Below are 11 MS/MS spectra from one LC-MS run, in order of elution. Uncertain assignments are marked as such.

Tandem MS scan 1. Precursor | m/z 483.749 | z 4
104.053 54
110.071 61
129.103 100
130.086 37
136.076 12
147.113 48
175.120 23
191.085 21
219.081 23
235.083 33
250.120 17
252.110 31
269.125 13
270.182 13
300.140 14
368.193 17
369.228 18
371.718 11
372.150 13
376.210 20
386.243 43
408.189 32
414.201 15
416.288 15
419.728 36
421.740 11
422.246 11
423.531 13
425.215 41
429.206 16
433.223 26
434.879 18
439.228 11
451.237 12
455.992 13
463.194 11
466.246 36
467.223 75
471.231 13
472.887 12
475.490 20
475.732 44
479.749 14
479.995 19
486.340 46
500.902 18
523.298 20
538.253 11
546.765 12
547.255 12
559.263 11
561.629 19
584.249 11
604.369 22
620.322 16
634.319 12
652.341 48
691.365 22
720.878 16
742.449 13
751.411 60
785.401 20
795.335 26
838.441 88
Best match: NHLENNPRDTHSTVGLK, probable
Modified residues: none
Intensity explained: 23%
Bond coverage: 5 of 16
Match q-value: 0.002
Species: Methanococcus maripaludis
Precursor neutral mass: 1930.967 Da
Marked peaks: y1+ 147.113, y4+ 416.288, y6+ 604.369, y8++ 421.740, b2+ 252.110, y1-H2O+ 129.103, y1-NH3+ 130.086, b2-NH3+ 235.083, imm H 110.071, y8++ 13C 422.246

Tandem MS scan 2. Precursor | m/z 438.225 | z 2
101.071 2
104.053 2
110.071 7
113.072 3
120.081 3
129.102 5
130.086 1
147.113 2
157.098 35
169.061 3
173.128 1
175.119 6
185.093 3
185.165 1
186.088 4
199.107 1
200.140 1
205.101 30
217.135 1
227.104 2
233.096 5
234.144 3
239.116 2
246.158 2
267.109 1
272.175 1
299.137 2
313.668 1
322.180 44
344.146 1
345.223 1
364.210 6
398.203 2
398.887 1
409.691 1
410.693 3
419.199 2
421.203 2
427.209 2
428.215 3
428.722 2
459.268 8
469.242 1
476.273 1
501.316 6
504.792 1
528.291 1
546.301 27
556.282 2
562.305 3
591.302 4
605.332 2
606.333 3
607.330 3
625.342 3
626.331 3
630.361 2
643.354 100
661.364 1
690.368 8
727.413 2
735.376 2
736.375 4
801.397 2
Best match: TMPSNVAR, confident
Modified residues: none
Intensity explained: 70%
Bond coverage: 6 of 7
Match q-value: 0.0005
Species: Methanococcus maripaludis
Precursor neutral mass: 874.435 Da
Marked peaks: y1+ 175.119, y2+ 246.158, y3+ 345.223, y4+ 459.268, y5+ 546.301, y6+ 643.354, y6++ 322.180, b2+ 233.096, y5-H2O+ 528.291, y6-H2O+ 625.342, y6-NH3+ 626.331, y6-NH3++ 313.668, a2+ 205.101, int. PS-CO 157.098, int. PS 185.093, int. PSN 299.137, int. PSNV 398.203, int. PSNVA 469.242, imm M 104.053

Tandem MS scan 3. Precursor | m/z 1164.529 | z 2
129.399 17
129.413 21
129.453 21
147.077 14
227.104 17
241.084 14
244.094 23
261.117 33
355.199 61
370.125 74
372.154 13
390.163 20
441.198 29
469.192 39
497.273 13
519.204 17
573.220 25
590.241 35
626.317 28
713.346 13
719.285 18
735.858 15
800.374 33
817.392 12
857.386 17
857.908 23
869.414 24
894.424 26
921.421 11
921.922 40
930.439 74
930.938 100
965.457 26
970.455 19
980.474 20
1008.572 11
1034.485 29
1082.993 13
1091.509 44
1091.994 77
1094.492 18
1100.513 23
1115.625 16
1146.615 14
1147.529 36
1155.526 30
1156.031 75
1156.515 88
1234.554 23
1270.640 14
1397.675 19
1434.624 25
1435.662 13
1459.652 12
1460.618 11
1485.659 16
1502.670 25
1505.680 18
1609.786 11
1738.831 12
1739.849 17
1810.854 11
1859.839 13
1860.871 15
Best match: [Gln->pyro-Glu]-QEEVPEKAAESSKNVEAEENQ, confident
Modified residues: cyclisation to pyroglutamate on the N-terminus
Intensity explained: 67%
Bond coverage: 15 of 20
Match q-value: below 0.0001
Species: Methanococcus maripaludis
Precursor neutral mass: 2327.043 Da
Marked peaks: y1+ 147.077, y2+ 261.117, y3+ 390.163, y4+ 519.204, y5+ 590.241, y6+ 719.285, y10+ 1147.529, y11+ 1234.554, y13+ 1434.624, y14+ 1505.680, y15++ 817.392, y17+ 1859.839, y17++ 930.439, b2+ 241.084, b3+ 370.125, b4+ 469.192, b8+ 894.424, b9+ 965.457, b10+ 1094.492, b15+ 1609.786, b16+ 1738.831, b19++ 1034.485, b20++ 1091.509, y2-NH3+ 244.094, y3-H2O+ 372.154, y5-NH3+ 573.220, y17-H2O++ 921.421, y17-NH3++ 921.922, y20-NH3++ 1100.513, b20-NH3++ 1082.993, a4+ 441.198, prec-H2O++ 1155.526, prec-NH3++ 1156.031, int. PE 227.104, int. PEK 355.199, int. PEKAA 497.273, int. PEKAAE 626.317, y17++ 13C 930.938, b16+ 13C 1739.849

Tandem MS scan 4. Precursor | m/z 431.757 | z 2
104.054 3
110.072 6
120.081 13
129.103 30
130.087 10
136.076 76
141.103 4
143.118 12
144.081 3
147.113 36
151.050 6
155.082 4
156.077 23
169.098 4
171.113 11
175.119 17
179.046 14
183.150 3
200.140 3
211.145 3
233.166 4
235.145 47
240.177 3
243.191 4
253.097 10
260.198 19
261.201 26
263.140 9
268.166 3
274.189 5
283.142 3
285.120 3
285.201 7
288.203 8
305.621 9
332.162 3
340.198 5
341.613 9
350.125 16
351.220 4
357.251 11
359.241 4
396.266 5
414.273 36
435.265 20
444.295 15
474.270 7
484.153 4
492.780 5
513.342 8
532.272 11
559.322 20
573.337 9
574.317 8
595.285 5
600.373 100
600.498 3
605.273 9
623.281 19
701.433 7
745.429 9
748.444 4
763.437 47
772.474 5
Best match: VYSVGPLK, confident
Modified residues: none
Intensity explained: 54%
Bond coverage: 7 of 7
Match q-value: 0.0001
Species: Methanococcus maripaludis
Precursor neutral mass: 861.499 Da
Marked peaks: y1+ 147.113, y2+ 260.198, y3+ 357.251, y4+ 414.273, y5+ 513.342, y6+ 600.373, y7+ 763.437, b2+ 263.140, y1-H2O+ 129.103, y1-NH3+ 130.087, y7-H2O+ 745.429, b3-H2O+ 332.162, a2+ 235.145, int. GP 155.082, int. PL-CO 183.150, int. PL 211.145, int. GPL 268.166, imm Y 136.076

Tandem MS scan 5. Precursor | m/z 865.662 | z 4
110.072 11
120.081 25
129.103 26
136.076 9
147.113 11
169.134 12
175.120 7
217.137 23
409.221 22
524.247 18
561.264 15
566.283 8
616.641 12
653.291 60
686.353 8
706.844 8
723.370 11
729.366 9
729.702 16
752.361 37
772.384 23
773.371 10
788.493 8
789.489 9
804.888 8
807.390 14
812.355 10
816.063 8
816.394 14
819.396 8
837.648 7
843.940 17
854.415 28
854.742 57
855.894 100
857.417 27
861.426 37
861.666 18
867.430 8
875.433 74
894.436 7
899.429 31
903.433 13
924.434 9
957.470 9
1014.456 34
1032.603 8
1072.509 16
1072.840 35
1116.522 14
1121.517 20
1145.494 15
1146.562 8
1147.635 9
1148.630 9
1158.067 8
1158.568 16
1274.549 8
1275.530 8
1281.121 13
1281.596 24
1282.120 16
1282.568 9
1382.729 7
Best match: IMGHRQPGEDYKTVHPPLEEMDFVEDYAR, confident
Modified residues: none
Intensity explained: 69%
Bond coverage: 16 of 28
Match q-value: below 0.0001
Species: Methanococcus maripaludis
Precursor neutral mass: 3458.619 Da
Marked peaks: y1+ 175.120, y3+ 409.221, y4+ 524.247, y5+ 653.291, y6+ 752.361, y7+ 899.429, y8+ 1014.456, y9+ 1145.494, y10+ 1274.549, y14++ 855.894, y15++ 924.434, y27+++ 1072.509, b6+ 723.370, b10+ 1121.517, b10++ 561.264, b12++ 706.844, b15++ 875.433, b18+++ 686.353, b19+++ 729.366, b20++ 1158.067, b20+++ 772.384, b21+++ 816.063, b22++ 1281.121, b22+++ 854.415, b23+++ 903.433, a2+ 217.137, int. PPLEE 566.283, imm H 110.072, imm F 120.081, imm Y 136.076, b19+++ 13C 729.702, b21+++ 13C 816.394, b22+++ 13C 854.742, y27+++ 13C 1072.840, b20++ 13C 1158.568

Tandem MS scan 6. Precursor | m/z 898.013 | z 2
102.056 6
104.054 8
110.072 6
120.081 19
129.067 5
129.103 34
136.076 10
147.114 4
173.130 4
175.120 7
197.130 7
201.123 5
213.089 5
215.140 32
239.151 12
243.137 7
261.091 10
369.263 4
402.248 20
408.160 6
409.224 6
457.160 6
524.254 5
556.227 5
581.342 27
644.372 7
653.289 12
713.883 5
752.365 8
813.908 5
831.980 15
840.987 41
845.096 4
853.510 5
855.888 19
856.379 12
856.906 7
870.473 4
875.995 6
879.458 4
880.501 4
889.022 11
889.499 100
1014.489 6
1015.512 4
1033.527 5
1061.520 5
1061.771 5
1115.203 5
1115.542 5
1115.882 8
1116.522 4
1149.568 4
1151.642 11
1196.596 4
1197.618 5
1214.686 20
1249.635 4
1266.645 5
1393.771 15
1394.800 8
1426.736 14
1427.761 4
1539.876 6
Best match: VRIPDTVQIEIELRN, probable
Modified residues: none
Intensity explained: 36%
Bond coverage: 5 of 14
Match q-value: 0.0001
Species: Methanococcus maripaludis
Precursor neutral mass: 1794.011 Da
Marked peaks: y3+ 402.248, y5+ 644.372, y10+ 1214.686, y12++ 713.883, b3+ 369.263, b5+ 581.342, b10+ 1151.642, b12+ 1393.771, b14++ 831.980, b2-NH3+ 239.151, prec-NH3++ 889.499, imm E 102.056

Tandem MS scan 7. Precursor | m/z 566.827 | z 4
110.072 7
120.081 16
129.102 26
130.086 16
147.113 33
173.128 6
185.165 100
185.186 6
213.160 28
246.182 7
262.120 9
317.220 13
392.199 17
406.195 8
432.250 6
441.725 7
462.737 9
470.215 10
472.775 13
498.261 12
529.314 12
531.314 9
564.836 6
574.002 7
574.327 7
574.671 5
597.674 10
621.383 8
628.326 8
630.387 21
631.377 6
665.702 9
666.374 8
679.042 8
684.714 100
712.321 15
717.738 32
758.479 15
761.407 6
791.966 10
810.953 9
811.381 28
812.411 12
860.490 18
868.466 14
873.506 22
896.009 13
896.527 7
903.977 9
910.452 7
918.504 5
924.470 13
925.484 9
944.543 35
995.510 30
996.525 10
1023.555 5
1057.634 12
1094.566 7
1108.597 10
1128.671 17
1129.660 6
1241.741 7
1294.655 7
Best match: IVGGFAHNQVLALADKVVDAVK, confident
Modified residues: none
Intensity explained: 70%
Bond coverage: 19 of 21
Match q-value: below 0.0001
Species: Methanococcus maripaludis
Precursor neutral mass: 2263.279 Da
Marked peaks: y1+ 147.113, y2+ 246.182, y3+ 317.220, y4+ 432.250, y5+ 531.314, y6+ 630.387, y7+ 758.479, y8+ 873.506, y9+ 944.543, y9++ 472.775, y10+ 1057.634, y10++ 529.314, y11+ 1128.671, y11++ 564.836, y12+ 1241.741, y12++ 621.383, y15++ 791.966, y16++ 860.490, y16+++ 574.002, y17++ 896.009, y17+++ 597.674, y19+++ 665.702, y20+++ 684.714, y21+++ 717.738, b2+ 213.160, b9+ 924.470, b9++ 462.737, b10+ 1023.555, y1-H2O+ 129.102, y1-NH3+ 130.086, a2+ 185.165, int. GGF 262.120, int. FAHN 470.215, imm H 110.072, imm F 120.081

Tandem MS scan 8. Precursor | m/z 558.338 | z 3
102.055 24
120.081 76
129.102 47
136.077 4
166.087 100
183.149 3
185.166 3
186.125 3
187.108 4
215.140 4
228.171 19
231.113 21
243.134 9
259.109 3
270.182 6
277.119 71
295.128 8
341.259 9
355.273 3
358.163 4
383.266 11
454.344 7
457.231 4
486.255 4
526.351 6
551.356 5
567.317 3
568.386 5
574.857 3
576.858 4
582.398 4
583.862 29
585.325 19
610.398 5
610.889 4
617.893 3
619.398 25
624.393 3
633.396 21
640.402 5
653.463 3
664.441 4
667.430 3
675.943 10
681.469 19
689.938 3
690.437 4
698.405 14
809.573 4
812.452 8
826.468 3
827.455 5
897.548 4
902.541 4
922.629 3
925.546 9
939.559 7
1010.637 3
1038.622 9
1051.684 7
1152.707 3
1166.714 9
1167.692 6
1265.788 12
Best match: VKILNIKLEDVIEF, confident
Modified residues: none
Intensity explained: 64%
Bond coverage: 12 of 13
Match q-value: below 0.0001
Species: Methanococcus maripaludis
Precursor neutral mass: 1671.992 Da
Marked peaks: y1+ 166.087, y2+ 295.128, b2+ 228.171, b3+ 341.259, b4+ 454.344, b5+ 568.386, b6+ 681.469, b7+ 809.573, b8+ 922.629, b9+ 1051.684, b9++ 526.351, b10+ 1166.714, b10++ 583.862, b11+ 1265.788, b11++ 633.396, b12++ 689.938, y2-H2O+ 277.119, b5-NH3+ 551.356, b6-NH3+ 664.441, b10-H2O++ 574.857, b11-H2O++ 624.393, int. LE-CO 215.140, int. LE 243.134, int. KIL 355.273, int. LED 358.163, int. LEDV 457.231, int. KLED 486.255, imm E 102.055, imm F 120.081, b12++ 13C 690.437

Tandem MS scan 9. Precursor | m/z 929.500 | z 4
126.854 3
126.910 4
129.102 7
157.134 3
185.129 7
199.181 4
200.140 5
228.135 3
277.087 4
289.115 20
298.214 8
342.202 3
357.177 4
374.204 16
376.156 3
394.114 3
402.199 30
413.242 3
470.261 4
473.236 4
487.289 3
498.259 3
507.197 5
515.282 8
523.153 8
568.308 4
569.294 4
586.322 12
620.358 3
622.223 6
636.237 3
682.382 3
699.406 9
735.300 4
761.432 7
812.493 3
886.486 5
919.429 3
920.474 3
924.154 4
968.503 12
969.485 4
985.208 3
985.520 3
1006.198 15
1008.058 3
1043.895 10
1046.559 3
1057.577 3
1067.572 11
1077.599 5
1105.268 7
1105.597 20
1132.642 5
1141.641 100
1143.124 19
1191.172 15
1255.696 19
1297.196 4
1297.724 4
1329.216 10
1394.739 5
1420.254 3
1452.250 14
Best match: SSNIIALIDMM[Oxidation]EVPAVQLQEIRDKIRDQMTLK, likely; SSNIIALIDM[Oxidation]MEVPAVQLQEIRDKIRDQMTLK, unlikely
The peaks do not settle the modification site.
Species: Methanococcus maripaludis
Precursor neutral mass: 3713.971 Da
Marked peaks, assuming the first: y9+ 1132.642, y16++ 1008.058, y19++ 1141.641, y19+++ 761.432, y20++ 1191.172, y21++ 1255.696, y22++ 1329.216, y22+++ 886.486, y23++ 1394.739, y24++ 1452.250, y24+++ 968.503, y25+++ 1006.198, y26+++ 1043.895, y27+++ 1067.572, y28+++ 1105.268, b3+ 289.115, b4+ 402.199, b5+ 515.282, b6+ 586.322, b7+ 699.406, b8+ 812.493, y1-H2O+ 129.102, y24-CH4SO++ 1420.254, b5-NH3+ 498.259, b6-H2O+ 568.308, b6-NH3+ 569.294, b7-NH3+ 682.382, a4+ 374.204, a5+ 487.289, int. IA-CO 157.134, int. IA 185.129, int. NI-CO 200.140, int. NI 228.135, int. M[Oxidation]E 277.087, int. IIA 298.214, int. LID 342.202, int. M[Oxidation]EV 376.156, int. DMM[Oxidation] 394.114, int. ALID 413.242, int. IDMM[Oxidation] 507.197, int. DMM[Oxidation]E 523.153, y28+++ 13C 1105.597

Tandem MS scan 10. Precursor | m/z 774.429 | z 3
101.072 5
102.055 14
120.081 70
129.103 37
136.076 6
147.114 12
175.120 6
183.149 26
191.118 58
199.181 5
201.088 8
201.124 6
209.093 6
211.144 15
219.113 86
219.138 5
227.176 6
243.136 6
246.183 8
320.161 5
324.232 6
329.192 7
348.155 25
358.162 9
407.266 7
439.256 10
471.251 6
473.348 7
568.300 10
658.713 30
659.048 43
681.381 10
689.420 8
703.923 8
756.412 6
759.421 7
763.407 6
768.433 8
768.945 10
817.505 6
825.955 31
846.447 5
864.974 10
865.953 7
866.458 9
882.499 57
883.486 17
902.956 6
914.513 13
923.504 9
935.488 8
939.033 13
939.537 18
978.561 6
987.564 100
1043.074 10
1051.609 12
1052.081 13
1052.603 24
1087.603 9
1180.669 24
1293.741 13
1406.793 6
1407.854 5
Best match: FAEPILDELIESFKSEKVVK, confident
Modified residues: none
Intensity explained: 81%
Bond coverage: 16 of 19
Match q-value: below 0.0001
Species: Methanococcus maripaludis
Precursor neutral mass: 2320.265 Da
Marked peaks: y1+ 147.114, y2+ 246.183, y4+ 473.348, y6+ 689.420, y7+ 817.505, y9+ 1051.609, y10+ 1180.669, y11+ 1293.741, y12++ 703.923, y13++ 768.433, y14++ 825.955, y15++ 882.499, y16++ 939.033, y17++ 987.564, y17+++ 658.713, y18++ 1052.081, y19++ 1087.603, b2+ 219.113, b3+ 348.155, y1-H2O+ 129.103, y13-H2O++ 759.421, y17-H2O++ 978.561, y18-H2O++ 1043.074, a2+ 191.118, a3+ 320.161, int. PI-CO 183.149, int. IL-CO 199.181, int. AE 201.088, int. PI 211.144, int. IL 227.176, int. EL 243.136, int. LDE 358.162, int. PILD 439.256, int. PILDE 568.300, int. PILDEL 681.381, imm E 102.055, imm F 120.081, y17+++ 13C 659.048, y16++ 13C 939.537

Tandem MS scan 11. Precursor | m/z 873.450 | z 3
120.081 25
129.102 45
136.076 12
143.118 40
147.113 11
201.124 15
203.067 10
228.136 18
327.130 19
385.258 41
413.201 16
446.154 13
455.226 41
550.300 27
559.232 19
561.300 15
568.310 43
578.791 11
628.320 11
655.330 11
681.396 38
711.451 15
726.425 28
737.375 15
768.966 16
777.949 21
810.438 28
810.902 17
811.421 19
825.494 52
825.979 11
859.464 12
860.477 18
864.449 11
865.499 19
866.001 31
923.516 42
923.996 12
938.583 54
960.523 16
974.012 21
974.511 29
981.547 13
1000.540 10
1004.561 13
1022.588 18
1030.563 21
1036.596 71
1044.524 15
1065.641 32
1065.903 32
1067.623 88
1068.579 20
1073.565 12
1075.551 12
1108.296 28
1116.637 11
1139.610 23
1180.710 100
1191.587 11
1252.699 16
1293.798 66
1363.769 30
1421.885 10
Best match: SDENLLTTLDTYLASGIHIGTQQK, probable
Modified residues: none
Intensity explained: 17%
Bond coverage: 10 of 23
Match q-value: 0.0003
Species: Methanococcus maripaludis
Precursor neutral mass: 2617.328 Da
Marked peaks: y1+ 147.113, y5+ 561.300, y9+ 981.547, y10+ 1068.579, y11+ 1139.610, y12+ 1252.699, y18++ 974.012, y19++ 1030.563, b2+ 203.067, b4+ 446.154, b5+ 559.232, y1-H2O+ 129.102, y16-NH3++ 864.449, imm Y 136.076, y18++ 13C 974.511

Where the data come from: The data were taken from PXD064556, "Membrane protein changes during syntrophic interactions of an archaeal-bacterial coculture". Species in the dataset: Nitratidesulfovibrio vulgaris str. Hildenborough and Methanococcus maripaludis S2. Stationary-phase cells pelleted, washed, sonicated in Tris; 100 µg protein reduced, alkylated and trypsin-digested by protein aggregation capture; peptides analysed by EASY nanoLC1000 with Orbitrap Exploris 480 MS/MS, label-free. Enzyme used for proteolysis: trypsin. Precursors were fragmented using HCD; instrument: Orbitrap Exploris 480.